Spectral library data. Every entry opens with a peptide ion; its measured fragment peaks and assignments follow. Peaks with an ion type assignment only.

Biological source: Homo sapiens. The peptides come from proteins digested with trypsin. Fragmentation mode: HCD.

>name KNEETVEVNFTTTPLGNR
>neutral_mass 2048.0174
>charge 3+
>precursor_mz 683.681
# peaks
120.08; 0.54 immonium F | 173.13; 0.02 int TV-28 | 175.11; 0.03 int TT-28
175.12; 0.10 y1 | 183.11; 0.03 int TV-18 | 183.15; 0.03 int PL-28
185.09; 0.10 int TT-18 | 201.12; 0.03 int TV | 203.11; 0.03 int TT
211.11; 0.02 int VE-18 | 211.14; 0.02 int PL | 214.12; 0.07 int VN
216.10; 0.02 int NE-28 | 226.12; 0.02 b2-17 | 229.12; 0.03 int VE
234.13; 0.06 int NF-28 | 244.09; 0.02 int NE | 262.12; 0.03 int NF
278.67; 0.06 y5(2+) | 325.15; 0.03 int EVN-18 | 330.17; 0.02 int ETV
343.16; 0.03 int EVN | 345.16; 0.02 int NFT-18 | 346.19; 0.10 y3
363.17; 0.03 int NFT | 373.14; 0.02 int NEE | 459.27; 0.08 y4
462.24; 0.02 int VNFT | 501.24; 0.07 b4 | 539.30; 0.08 y5-17
556.32; 1.00 y5 | 584.27; 0.03 b5-18 | 595.79; 0.02 b10(2+)
602.28; 0.10 b5 | 657.37; 0.37 y6 | 687.84; 0.02 b12-18(2+)
701.35; 0.20 b6 | 758.42; 0.74 y7 | 802.40; 0.03 a7
812.38; 0.03 b7-18 | 813.37; 0.02 b7-17 | 830.40; 0.46 b7
859.47; 0.54 y8 | 911.45; 0.02 b8-18 | 929.47; 0.18 b8
1006.54; 0.18 y9 | 1026.49; 0.06 b9-17 | 1043.51; 0.27 b9
1120.59; 0.10 y10 | 1190.58; 0.06 b10
END
Estimated confidence: 0.99

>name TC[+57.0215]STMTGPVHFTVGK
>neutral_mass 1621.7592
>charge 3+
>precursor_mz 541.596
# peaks
110.07; 0.46 immonium H | 120.08; 0.59 immonium F | 127.09; 0.15 int GP-28
129.10; 0.75 y1-18 | 130.09; 0.44 y1-17 | 133.04; 0.47 immonium C(cam)
147.11; 0.44 y1 | 155.08; 0.15 int GP | 157.10; 0.25 int VG
161.09; 0.19 int ST-28 | 169.13; 0.24 int PV-28 | 171.08; 0.45 int ST-18
173.13; 0.10 int TV-28 | 186.12; 0.21 y2-18 | 189.09; 0.40 int ST
197.13; 0.14 int PV | 201.12; 0.09 int TV | 204.13; 1.00 y2
205.10; 0.39 int TM-28 | 215.09; 0.11 int TM-18 | 220.08; 0.15 int C[+57.0215]S-28
233.10; 0.24 int TM | 234.09; 0.44 a2 | 248.07; 0.14 int C[+57.0215]S
262.09; 0.78 b2 | 285.14; 0.16 int HF | 303.20; 0.30 y3
331.11; 0.27 b3-18 | 344.69; 0.28 y6(2+) | 349.12; 0.26 b3
386.18; 0.13 int HFT | 391.21; 0.15 int GPVH | 404.25; 0.34 y4
432.15; 0.10 b4-18 | 442.75; 0.26 y8(2+) | 471.26; 0.55 y9(2+)
485.25; 0.13 int VHFT | 512.78; 0.12 y10-18(2+) | 521.79; 0.56 y10(2+)
551.32; 0.55 y5 | 587.31; 0.19 y11(2+) | 670.37; 0.13 y6-18
681.34; 0.11 y13(2+) | 688.38; 0.72 y6 | 787.45; 0.13 y7
884.50; 0.38 y8 | 923.51; 0.10 y9-18 | 941.52; 0.67 y9
END
Estimated confidence: 0.99